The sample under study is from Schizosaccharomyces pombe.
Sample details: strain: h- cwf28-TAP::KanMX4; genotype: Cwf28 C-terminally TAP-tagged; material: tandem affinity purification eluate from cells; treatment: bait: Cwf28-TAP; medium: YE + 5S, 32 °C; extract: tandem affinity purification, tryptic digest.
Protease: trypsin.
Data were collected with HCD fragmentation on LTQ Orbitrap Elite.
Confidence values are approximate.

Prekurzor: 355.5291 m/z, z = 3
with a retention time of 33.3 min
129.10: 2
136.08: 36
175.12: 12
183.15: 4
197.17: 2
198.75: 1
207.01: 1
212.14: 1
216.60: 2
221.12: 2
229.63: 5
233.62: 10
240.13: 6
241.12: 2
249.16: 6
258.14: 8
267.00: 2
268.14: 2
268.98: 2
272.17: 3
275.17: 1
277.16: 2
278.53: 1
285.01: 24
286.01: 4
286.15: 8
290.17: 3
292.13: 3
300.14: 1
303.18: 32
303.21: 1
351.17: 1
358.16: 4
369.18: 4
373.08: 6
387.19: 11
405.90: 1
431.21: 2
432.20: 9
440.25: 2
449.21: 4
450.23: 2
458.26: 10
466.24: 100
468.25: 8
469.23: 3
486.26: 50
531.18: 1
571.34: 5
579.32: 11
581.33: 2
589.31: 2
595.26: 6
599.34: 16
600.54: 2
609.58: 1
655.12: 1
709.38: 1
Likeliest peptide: KEEVLYQR [0.99]
Modified residues: none
Monoisotopic mass: 1063.5662 Da
Share of listed intensity explained: 78%
Backbone bonds with an ion: 6 of 7
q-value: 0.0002
From protein: Pre-mRNA-splicing factor ATP-dependent RNA helicase-like protein cdc28 (cdc28, Q10752)
Position in protein: 320-327
Organism: Schizosaccharomyces pombe
What each peak is: y1 175.12 | y2 303.18 | y3 466.24 | y3 2+ 233.62 | y4 579.32 | y4 2+ 290.17 | b2 258.14 | b3 387.19 | b4 486.26 | b5 599.34 | y2-NH3 286.15 | y3-NH3 449.21 | b2-H2O 240.13 | b2-NH3 241.12 | b3-H2O 369.18 | b4-H2O 468.25 | b4-NH3 469.23 | b5-H2O 581.33 | a4 458.26 | a5 571.34 | int(LY-CO) 249.16 | int(LY) 277.16 | int(YQ) 292.13 | int(EEV) 358.16 | immonium Y 136.08